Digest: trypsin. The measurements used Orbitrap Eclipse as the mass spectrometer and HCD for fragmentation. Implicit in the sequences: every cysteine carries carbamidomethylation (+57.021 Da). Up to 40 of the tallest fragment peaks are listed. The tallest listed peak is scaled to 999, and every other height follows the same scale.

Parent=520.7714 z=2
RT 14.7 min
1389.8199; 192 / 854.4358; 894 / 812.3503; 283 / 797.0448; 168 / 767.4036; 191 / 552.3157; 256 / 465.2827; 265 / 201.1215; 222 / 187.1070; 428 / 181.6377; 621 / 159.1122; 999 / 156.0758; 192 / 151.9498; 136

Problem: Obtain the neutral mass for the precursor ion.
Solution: The neutral mass is 1039.528 Da, from (m/z − 1.00728) × 2.

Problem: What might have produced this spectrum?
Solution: SVSSQSPIVH, confident, 99%

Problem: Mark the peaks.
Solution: y1 = 156.0758; y4 = 465.2827; y5 = 552.3157; y7 = 767.4036; y8 = 854.4358; b2 = 187.1070; a2 = 159.1122

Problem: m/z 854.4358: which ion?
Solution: What appears at m/z 854.4358 is y8, namely the last 8 residues (SSQSPIVH), charge 1+.